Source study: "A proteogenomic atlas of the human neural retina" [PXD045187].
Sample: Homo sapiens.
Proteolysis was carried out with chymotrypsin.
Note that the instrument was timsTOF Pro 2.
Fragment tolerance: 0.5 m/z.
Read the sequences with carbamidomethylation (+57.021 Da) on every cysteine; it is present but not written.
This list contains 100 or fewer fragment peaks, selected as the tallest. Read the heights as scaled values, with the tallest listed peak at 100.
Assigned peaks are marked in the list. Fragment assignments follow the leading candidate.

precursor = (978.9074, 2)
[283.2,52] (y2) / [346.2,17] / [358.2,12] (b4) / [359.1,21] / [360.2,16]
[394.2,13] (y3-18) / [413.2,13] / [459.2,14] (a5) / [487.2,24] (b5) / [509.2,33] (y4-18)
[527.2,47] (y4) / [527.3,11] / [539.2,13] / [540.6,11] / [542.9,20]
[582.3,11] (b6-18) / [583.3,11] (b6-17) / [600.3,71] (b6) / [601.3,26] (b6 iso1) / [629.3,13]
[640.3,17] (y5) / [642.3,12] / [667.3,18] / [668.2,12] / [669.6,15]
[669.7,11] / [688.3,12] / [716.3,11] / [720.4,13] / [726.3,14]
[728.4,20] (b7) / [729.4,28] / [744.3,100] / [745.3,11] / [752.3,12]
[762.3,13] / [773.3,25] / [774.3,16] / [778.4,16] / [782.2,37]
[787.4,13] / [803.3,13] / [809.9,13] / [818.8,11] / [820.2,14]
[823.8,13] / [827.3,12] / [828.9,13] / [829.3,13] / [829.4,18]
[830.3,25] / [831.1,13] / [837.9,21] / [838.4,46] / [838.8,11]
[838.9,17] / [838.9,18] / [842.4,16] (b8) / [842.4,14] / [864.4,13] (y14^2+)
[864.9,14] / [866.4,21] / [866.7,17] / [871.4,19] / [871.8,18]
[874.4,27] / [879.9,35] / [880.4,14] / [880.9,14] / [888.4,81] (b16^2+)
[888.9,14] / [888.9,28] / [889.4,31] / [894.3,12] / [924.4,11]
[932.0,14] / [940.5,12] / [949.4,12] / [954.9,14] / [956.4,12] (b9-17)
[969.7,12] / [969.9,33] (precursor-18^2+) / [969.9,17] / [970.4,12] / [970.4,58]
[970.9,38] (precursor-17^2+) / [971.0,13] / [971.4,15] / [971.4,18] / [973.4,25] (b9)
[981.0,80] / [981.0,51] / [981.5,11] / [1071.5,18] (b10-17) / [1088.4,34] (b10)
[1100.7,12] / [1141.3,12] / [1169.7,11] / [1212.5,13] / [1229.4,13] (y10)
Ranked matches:
1) GGDKEIQNMDDNIDETY [secure, 99%]
Calculated mass: 1955.8055 Da
Share of listed intensity explained: 30%
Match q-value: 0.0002
Protein's organism: Homo sapiens
Residues whose order the peaks leave open: G1-D3, D11-N12, D14-E15